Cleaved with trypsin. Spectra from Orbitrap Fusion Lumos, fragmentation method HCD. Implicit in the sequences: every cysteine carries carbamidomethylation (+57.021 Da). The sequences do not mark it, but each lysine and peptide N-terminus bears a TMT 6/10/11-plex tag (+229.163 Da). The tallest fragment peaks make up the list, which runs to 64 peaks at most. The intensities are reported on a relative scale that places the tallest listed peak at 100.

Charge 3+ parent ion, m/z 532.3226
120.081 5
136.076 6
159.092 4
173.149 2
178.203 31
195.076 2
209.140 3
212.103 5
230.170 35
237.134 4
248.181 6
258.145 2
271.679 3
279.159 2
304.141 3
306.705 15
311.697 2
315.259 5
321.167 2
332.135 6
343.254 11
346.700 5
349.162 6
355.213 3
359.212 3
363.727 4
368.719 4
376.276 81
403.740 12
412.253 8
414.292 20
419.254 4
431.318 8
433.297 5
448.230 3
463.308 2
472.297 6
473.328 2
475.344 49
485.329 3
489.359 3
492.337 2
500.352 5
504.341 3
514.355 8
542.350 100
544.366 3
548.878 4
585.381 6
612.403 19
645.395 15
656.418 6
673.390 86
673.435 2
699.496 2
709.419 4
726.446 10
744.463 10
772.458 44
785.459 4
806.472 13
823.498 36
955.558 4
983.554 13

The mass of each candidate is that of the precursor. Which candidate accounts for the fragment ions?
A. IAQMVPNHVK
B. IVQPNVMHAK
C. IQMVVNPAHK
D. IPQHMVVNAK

Candidate A. Matched fragment ions of the b and y series: 14 for A, 2 for B, 2 for C and 2 for D.

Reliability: high
Interpreted peaks:
542.35 → b3
673.39 → b4
376.28 → y1
475.34 → y2
772.46 → b5
823.50 → y5
230.17 → tag ion
414.29 → b2
612.40 → y3
645.40 → a4
306.71 → y3(2+)
806.47 → y5-NH3
983.55 → b7
403.74 → y5-NH3(2+)
343.25 → b1
726.45 → y4
744.46 → a5
514.36 → a3
412.25 → y5(2+)
349.16 → int PNH
212.10 → int PN
315.26 → a1
237.13 → int HV
955.56 → a7
363.73 → y4(2+)
709.42 → y4-NH3
448.23 → int VPNH
209.14 → int HV-CO
355.21 → y4-NH3(2+)